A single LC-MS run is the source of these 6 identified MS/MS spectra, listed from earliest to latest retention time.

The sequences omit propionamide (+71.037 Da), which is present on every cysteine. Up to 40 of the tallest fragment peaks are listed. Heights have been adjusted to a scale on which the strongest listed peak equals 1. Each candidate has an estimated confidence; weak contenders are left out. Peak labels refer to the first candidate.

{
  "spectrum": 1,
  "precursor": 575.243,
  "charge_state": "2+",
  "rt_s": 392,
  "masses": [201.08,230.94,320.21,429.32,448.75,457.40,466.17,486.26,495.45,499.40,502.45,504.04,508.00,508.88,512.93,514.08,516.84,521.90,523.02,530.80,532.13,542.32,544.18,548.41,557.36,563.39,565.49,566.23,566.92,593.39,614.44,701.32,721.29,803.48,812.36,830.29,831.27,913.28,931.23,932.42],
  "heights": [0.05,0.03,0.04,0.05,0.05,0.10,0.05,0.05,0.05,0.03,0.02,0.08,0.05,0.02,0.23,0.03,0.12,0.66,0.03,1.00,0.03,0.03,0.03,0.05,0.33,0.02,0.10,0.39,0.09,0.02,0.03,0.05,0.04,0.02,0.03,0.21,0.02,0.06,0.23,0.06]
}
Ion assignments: 320.21 y3 +TEA, 593.39 y6 +GSE, 721.29 y7 +Q, 429.32 b4, 557.36 b5 +Q, 614.44 b6 +G, 701.32 b7 +S, 830.29 b8 +E, 931.23 b9 +T, 530.80 b10^2 +E, 201.08 y2-18, 812.36 b8-18, 913.28 b9-18, 457.40 b9-18^2, 521.90 b10-18^2, 566.23 precursor-18^2, 831.27 b8+i, 932.42 b9+i
Likeliest peptide: YGHAQGSETEA (secure)

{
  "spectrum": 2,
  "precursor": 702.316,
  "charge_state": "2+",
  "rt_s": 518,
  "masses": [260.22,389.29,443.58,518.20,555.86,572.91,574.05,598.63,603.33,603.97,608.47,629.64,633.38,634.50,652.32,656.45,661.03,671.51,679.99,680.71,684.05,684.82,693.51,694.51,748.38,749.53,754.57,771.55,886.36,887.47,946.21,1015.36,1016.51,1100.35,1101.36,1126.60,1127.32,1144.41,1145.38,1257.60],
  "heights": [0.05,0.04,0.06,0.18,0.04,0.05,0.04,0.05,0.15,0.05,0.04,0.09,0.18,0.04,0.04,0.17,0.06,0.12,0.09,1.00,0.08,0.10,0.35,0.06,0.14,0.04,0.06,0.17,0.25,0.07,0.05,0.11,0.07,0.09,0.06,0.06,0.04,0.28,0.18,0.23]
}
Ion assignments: 260.22 y2 +IK, 389.29 y3 +E, 518.20 y4 +E, 633.38 y5 +D, 748.38 y6 +D, 603.33 y10^2, 656.45 b6, 771.55 b7 +D, 886.36 b8 +D, 1015.36 b9 +E, 1144.41 b10 +E, 572.91 b10^2, 1257.60 b11 +I, 629.64 b11^2, 1126.60 b10-18, 1127.32 b10-17, 693.51 precursor-18^2, 634.50 y5+i, 749.53 y6+i, 887.47 b8+i, 1016.51 b9+i, 1145.38 b10+i
Likeliest peptide: TPGREDDDEEIK (secure)

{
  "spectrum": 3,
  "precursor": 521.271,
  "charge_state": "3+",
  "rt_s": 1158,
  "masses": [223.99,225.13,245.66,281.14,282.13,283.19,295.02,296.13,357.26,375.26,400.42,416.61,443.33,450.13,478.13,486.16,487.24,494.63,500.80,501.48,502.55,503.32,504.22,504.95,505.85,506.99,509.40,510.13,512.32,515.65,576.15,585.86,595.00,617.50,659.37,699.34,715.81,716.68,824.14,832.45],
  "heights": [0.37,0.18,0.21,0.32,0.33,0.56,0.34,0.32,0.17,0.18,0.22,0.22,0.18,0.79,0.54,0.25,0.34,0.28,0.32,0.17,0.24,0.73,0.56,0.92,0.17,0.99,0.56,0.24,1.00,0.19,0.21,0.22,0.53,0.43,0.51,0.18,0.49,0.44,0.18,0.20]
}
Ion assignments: 503.32 y4, 617.50 y5 +N, 282.13 y7^3 +LI, 487.24 y8^2 +E, 595.00 y10^2 +SE, 715.81 y12^2 +NK, 832.45 b7, 416.61 b7^2, 585.86 y10-18^2, 443.33 b4-18, 699.34 b12-18^2, 515.65 precursor-18^3
Likeliest peptide: MNKSEELINRAEK (secure)

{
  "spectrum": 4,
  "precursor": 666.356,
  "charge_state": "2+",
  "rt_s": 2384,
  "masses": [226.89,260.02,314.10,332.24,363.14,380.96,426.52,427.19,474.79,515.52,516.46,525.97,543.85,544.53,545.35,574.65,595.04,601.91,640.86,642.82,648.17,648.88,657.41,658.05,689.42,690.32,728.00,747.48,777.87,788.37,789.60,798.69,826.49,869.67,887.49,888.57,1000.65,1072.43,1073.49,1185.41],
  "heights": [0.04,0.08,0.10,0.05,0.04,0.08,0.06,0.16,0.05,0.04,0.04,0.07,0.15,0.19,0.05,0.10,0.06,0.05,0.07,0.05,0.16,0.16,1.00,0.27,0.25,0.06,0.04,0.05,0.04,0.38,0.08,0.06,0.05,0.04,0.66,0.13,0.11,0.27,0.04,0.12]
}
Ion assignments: 260.02 y2 +IK, 689.42 y6, 788.37 y7 +V, 887.49 y8 +V, 1000.65 y9 +I, 544.53 y10^2 +S, 601.91 y11^2 +D, 332.24 b3 +EDS, 1072.43 b10, 1185.41 b11 +I, 226.89 b2-18, 314.10 b3-18, 427.19 b4-18, 657.41 precursor-18^2, 690.32 y6+i, 888.57 y8+i, 1073.49 b10+i
Likeliest peptide: EDSIVVDGKEIK (secure)

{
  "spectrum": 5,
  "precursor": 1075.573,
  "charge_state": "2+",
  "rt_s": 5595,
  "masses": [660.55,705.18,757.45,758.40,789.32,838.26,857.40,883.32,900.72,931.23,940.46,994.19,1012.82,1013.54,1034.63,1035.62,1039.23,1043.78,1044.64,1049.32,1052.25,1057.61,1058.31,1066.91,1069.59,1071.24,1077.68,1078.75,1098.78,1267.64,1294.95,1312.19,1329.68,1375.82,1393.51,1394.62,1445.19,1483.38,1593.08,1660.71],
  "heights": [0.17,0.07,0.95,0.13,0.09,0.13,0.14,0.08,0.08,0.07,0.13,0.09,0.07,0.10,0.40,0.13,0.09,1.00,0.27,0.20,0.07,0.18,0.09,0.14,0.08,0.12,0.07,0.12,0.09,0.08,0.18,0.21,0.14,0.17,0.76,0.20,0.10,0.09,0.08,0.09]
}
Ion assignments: 660.55 y6, 757.45 y7 +P, 838.26 y15^2, 931.23 y17^2 +GE, 705.18 b7, 1393.51 b13, 1660.71 b16 +PAV, 1375.82 b13-18, 1066.91 precursor-18^2, 758.40 y7+i, 1394.62 b13+i
Likeliest peptide: STTGEKTM(ox)LDTLVPAVETLK (probable)

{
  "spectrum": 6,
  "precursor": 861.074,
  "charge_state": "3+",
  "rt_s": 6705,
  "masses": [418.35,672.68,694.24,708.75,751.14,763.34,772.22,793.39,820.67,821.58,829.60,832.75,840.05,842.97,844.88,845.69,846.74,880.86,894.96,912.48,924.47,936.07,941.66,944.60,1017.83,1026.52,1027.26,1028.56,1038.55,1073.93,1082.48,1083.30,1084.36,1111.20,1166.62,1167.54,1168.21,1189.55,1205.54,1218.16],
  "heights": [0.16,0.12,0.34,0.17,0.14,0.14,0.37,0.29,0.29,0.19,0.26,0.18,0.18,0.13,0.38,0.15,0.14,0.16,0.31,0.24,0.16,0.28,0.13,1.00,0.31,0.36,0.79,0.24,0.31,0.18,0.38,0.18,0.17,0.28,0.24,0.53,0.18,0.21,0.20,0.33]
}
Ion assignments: 418.35 y4, 694.24 y6 +FE, 793.39 y7 +V, 924.47 y8 +M, 1038.55 y9 +N, 1166.62 y10 +Q, 672.68 b12^2, 772.22 b14^2 +AQ, 829.60 b15^2 +N, 894.96 b16^2 +M, 944.60 b17^2 +V, 1017.83 b18^2 +F, 1082.48 b19^2 +E, 1167.54 b21^2 +GL, 1218.16 b22^2 +T, 763.34 b14-18^2, 912.48 a8, 708.75 b13^2 or y19-18^3, 1111.20 b20^2 or y20-18^2
Likeliest peptide: DINPHLYSGEMSAQNMVFEGLTK (secure)

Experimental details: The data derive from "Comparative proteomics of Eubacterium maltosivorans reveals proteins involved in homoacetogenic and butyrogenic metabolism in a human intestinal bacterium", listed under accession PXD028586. The sample was sourced from Eubacterium maltosivorans. Eubacterium maltosivorans, a human intestinal acetogen, was grown on lactate plus acetate, on H2/CO2, or on glucose to find proteins involved in lactate use and in the Wood-Ljungdahl pathway. Cell proteomes from each growth condition (three biological replicates each) were compared. The sample: material: cells; time: late exponential phase. Digestion enzyme: trypsin. Which instrument and fragmentation? LTQ Orbitrap and CID. Fragment masses are of low resolution, good to about 0.5 m/z.